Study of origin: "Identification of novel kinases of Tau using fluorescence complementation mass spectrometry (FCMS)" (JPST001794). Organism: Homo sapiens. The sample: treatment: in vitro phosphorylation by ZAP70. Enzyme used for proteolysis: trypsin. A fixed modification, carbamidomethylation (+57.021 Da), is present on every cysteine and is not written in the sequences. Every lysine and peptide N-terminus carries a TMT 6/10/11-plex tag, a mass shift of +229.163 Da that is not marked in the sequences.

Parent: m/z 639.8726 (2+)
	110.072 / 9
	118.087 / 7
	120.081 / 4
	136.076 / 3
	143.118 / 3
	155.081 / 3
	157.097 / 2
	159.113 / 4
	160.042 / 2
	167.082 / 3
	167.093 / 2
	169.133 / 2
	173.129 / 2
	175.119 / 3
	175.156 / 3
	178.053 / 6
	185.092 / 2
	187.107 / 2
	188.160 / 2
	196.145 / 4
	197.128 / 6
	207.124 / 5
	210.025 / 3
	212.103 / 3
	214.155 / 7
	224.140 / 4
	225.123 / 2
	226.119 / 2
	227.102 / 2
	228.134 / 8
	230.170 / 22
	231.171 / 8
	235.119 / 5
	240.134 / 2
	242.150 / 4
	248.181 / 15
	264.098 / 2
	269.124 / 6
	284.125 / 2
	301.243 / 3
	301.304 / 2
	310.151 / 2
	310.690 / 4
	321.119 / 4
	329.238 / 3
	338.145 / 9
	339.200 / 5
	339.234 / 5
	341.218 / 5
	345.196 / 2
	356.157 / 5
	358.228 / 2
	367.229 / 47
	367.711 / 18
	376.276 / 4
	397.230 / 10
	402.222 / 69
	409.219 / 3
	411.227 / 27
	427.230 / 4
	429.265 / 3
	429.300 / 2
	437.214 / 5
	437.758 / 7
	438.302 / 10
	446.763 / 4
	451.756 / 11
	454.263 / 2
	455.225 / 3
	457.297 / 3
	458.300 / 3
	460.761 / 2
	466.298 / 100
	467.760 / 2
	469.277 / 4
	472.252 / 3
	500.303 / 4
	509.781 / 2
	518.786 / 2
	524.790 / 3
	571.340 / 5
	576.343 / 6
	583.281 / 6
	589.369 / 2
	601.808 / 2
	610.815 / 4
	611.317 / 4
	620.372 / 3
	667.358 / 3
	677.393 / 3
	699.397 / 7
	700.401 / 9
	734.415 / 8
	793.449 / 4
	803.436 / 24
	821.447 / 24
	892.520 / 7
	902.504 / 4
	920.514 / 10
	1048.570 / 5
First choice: HVPGGGSVQIV (prob. 0.99)
Mods: only the fixed ones
Molecular formula: C54[13C]4H96N15[15N]O16
Precursor error: +0.9 ppm
Intensity explained: 69%
Bonds covered: 9 of 10
Taxon: Homo sapiens
Measured neutral mass: 1277.731 Da
Ions assigned: 110.072 = Imm-H, 118.087 = y1, 155.081 = int PG, 159.113 = int SV-CO, 169.133 = int VP-CO, 187.107 = int SV, 197.128 = int VP, 212.103 = int PGG, 214.155 = int QI-CO, 228.134 = int VQ, 230.170 = cleaved tag, 231.171 = y2, 242.150 = int QI, 269.124 = int PGGG, 339.200 = b5^2, 339.234 = a1, 341.218 = y3-H2O, 356.157 = int PGGGS, 367.229 = b1, 367.711 = b6^2, 402.222 = b7-H2O^2, 411.227 = b7^2, 438.302 = a2, 451.756 = b8-H2O^2, 455.225 = int PGGGSV, 458.300 = y4, 460.761 = b8^2, 466.298 = b2, 524.790 = b9^2, 620.372 = b4, 677.393 = b5, 734.415 = b6, 793.449 = a7, 803.436 = b7-H2O, 821.447 = b7, 892.520 = a8, 902.504 = b8-H2O, 920.514 = b8, 1048.570 = b9